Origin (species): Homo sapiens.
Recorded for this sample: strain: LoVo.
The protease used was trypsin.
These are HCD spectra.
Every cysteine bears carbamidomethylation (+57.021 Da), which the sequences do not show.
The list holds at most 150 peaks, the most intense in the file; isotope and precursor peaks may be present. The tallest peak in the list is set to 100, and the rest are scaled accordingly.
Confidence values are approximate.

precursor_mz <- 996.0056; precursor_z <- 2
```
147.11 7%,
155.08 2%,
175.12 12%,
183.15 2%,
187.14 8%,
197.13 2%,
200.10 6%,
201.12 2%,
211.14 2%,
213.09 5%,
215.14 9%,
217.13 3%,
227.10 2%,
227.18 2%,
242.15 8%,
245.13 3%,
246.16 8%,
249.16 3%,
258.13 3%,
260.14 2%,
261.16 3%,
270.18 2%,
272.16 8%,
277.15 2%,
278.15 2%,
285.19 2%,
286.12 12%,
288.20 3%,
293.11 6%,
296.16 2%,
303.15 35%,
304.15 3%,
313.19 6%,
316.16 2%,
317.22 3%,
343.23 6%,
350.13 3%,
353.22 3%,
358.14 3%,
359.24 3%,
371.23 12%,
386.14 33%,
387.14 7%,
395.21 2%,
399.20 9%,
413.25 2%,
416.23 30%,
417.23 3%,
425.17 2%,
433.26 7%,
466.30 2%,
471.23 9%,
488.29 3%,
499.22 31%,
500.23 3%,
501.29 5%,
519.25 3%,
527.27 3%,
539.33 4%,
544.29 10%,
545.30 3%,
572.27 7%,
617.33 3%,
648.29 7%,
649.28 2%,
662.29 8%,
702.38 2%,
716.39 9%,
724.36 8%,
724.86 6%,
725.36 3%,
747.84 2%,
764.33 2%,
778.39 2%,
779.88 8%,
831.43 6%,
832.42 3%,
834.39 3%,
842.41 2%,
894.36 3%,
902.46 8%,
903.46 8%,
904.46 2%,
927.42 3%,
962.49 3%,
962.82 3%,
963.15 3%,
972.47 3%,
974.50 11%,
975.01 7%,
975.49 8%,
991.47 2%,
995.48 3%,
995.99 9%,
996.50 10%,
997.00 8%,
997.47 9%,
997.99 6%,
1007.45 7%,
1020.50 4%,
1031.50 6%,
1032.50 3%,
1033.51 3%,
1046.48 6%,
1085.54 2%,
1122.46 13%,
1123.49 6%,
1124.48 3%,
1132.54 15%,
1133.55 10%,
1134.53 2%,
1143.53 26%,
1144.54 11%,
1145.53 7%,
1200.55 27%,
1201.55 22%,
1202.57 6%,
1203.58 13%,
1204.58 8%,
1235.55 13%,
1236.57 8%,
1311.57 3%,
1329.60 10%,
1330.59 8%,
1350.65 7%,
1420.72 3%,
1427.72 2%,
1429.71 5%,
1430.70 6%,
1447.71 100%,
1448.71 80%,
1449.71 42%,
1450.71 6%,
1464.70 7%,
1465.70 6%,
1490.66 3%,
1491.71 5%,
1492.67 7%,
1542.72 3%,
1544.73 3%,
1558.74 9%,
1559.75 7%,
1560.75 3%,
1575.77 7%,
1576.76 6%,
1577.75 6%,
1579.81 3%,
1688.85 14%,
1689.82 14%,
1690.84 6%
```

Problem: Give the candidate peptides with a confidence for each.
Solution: [Carbamyl]-MKLQPFATEADVEEALR
Chance of being right: 0.90

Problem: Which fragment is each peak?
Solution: 175.12 is y1, 217.13 is PF-CO internal, 242.15 is LQ internal, 245.13 is PF internal, 286.12 is b2-NH3, 288.20 is y2, 303.15 is b2, 304.15 is b2 isotope, 316.16 is PFA internal, 359.24 is y3, 399.20 is b3-NH3, 416.23 is b3, 417.23 is b3 isotope, 488.29 is y4, 527.27 is b4-NH3, 544.29 is b4, 545.30 is b4 isotope, 572.27 is b10-NH3++, 617.33 is y5, 716.39 is y6, 724.36 is y13++, 724.86 is y13++ isotope, 725.36 is y13++ 2nd isotope, 779.88 is y14-NH3++, 902.46 is y8, 903.46 is y8 isotope, 904.46 is y8 2nd isotope, 995.99 is parent++, 1031.50 is y9, 1032.50 is y9 isotope, 1132.54 is y10, 1203.58 is y11, 1204.58 is y11 isotope, 1350.65 is y12, 1447.71 is y13, 1448.71 is y13 isotope, 1449.71 is y13 2nd isotope, 1450.71 is y13 3rd isotope, 1558.74 is y14-NH3, 1559.75 is y14-NH3 isotope, 1560.75 is y14-NH3 2nd isotope, 1575.77 is y14, 1576.76 is y14 isotope, 1577.75 is y14 2nd isotope, 1688.85 is y15

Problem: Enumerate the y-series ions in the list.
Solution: y1, y2, y3, y4, y5, y6, y8, y9, y10, y11, y12, y13, y14 and y15.

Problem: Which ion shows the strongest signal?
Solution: m/z 1447.71, ion y13, the last 13 residues (PFATEADVEEALR), charge 1+.

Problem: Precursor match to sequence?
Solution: Calculation gives m/z 995.9988, hence an error of +6.9 ppm.